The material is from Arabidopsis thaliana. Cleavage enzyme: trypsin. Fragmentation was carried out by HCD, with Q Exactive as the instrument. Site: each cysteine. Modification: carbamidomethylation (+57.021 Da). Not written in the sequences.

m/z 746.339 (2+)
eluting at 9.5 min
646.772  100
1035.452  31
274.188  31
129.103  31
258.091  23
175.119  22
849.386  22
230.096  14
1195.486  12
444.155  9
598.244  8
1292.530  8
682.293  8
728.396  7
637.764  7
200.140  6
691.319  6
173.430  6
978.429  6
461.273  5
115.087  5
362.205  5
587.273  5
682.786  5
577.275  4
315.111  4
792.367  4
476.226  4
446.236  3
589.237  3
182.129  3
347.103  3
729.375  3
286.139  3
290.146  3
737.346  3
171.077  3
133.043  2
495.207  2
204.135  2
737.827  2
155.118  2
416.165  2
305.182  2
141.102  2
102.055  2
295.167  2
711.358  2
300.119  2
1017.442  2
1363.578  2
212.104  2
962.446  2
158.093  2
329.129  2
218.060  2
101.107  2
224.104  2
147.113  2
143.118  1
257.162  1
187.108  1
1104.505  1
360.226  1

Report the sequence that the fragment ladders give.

The neutral mass is 1490.663 Da for the 2+ precursor at m/z 746.339.

y ions: C-terminus first, starting mass water plus a proton (19.018):
y1 175.119: +156.101 = R
y2 290.146: +115.027 = D
y3 476.226: +186.080 = W
y4 577.275: +101.049 = T
y5 691.319: +114.044 = N
y6 792.367: +101.048 = T
y7 849.386: +57.019 = G
y8 978.429: +129.043 = E
y9 1035.452: +57.023 = G
y10 1195.486: +160.034 = C(+57.02)
y11 1292.530: +97.044 = P
y12 1363.578: +71.048 = A
From the final y ion to the whole peptide (MH+): 128.09 = K

It matches KAPCGEGTNTWDR, which is 1490.657 Da by calculation.

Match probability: 0.99
Peak identities: 101.11 (a1); 102.06 (immonium E); 133.04 (immonium C(cam)); 158.09 (y1-NH3); 175.12 (y1); 182.13 (b2-H2O); 200.14 (b2); 218.06 (internal-CG); 230.10 (internal-PC-CO); 258.09 (internal-PC); 290.15 (y2); 315.11 (internal-PCG); 329.13 (internal-APC); 347.10 (internal-CGE); 444.16 (internal-PCGE); 476.23 (y3); 577.28 (y4); 589.24 (y10-H2O^2); 598.24 (y10^2); 637.76 (y11-H2O^2); 646.77 (y11^2); 682.29 (y12^2); 691.32 (y5); 737.83 (precursor-NH3^2); 792.37 (y6); 849.39 (y7); 978.43 (y8); 1017.44 (y9-H2O); 1035.45 (y9); 1195.49 (y10); 1292.53 (y11); 1363.58 (y12)